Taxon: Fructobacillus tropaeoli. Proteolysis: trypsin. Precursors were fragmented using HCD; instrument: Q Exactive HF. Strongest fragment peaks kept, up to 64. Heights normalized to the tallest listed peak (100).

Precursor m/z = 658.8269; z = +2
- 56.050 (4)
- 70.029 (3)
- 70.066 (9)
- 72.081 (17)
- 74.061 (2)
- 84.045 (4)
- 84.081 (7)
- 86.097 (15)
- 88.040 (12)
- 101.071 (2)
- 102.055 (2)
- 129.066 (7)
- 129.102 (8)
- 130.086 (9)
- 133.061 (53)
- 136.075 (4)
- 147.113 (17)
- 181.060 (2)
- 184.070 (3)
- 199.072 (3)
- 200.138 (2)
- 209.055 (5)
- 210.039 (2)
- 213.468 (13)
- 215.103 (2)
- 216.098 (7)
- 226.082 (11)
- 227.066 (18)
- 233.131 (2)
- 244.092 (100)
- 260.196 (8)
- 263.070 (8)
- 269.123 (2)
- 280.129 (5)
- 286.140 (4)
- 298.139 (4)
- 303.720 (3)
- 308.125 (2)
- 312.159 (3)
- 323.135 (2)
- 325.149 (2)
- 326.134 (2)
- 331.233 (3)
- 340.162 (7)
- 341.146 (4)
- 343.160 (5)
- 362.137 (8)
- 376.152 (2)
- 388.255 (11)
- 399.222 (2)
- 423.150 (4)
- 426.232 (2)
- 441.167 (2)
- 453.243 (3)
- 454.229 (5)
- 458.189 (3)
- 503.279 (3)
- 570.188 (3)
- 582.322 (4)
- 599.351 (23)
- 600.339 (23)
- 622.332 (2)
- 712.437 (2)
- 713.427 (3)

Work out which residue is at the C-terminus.
Lysine [K].

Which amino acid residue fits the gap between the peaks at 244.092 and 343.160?
Taking the difference yields 99.068, in agreement with valine (V), residue mass 99.068.

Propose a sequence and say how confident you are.
DQVDM[Oxidation]LPNGAIK
Estimated confidence: high
Alternatives: none close

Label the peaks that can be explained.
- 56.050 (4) none
- 70.029 (3) none
- 70.066 (9) immonium P
- 72.081 (17) immonium V
- 74.061 (2) none
- 84.045 (4) immonium Q-NH3
- 84.081 (7) immonium K-NH3
- 86.097 (15) immonium L/I
- 88.040 (12) a1
- 101.071 (2) immonium Q
- 102.055 (2) none
- 129.066 (7) internal GA
- 129.102 (8) y1-H2O
- 130.086 (9) y1-NH3
- 133.061 (53) none
- 136.075 (4) none
- 147.113 (17) y1
- 181.060 (2) none
- 184.070 (3) none
- 199.072 (3) none
- 200.138 (2) none
- 209.055 (5) none
- 210.039 (2) none
- 213.468 (13) none
- 215.103 (2) internal VD
- 216.098 (7) a2
- 226.082 (11) b2-H2O
- 227.066 (18) b2-NH3
- 233.131 (2) none
- 244.092 (100) b2
- 260.196 (8) y2
- 263.070 (8) internal DM[Oxidation]
- 269.123 (2) internal PNG
- 280.129 (5) none
- 286.140 (4) none
- 298.139 (4) none
- 303.720 (3) none
- 308.125 (2) none
- 312.159 (3) none
- 323.135 (2) none
- 325.149 (2) b3-H2O
- 326.134 (2) b3-NH3
- 331.233 (3) y3
- 340.162 (7) internal PNGA
- 341.146 (4) none
- 343.160 (5) b3
- 362.137 (8) internal VDM[Oxidation]
- 376.152 (2) internal DM[Oxidation]L
- 388.255 (11) y4
- 399.222 (2) none
- 423.150 (4) none
- 426.232 (2) none
- 441.167 (2) b4-NH3
- 453.243 (3) internal PNGAI
- 454.229 (5) none
- 458.189 (3) b4
- 503.279 (3) none
- 570.188 (3) none
- 582.322 (4) y6-NH3
- 599.351 (23) y6
- 600.339 (23) none
- 622.332 (2) none
- 712.437 (2) y7
- 713.427 (3) none

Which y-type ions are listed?
y1, y2, y3, y4, y6 and y7.

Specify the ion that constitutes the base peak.
Ion: b2. m/z: 244.092. Corresponds to the first 2 residues (DQ), charge 1+.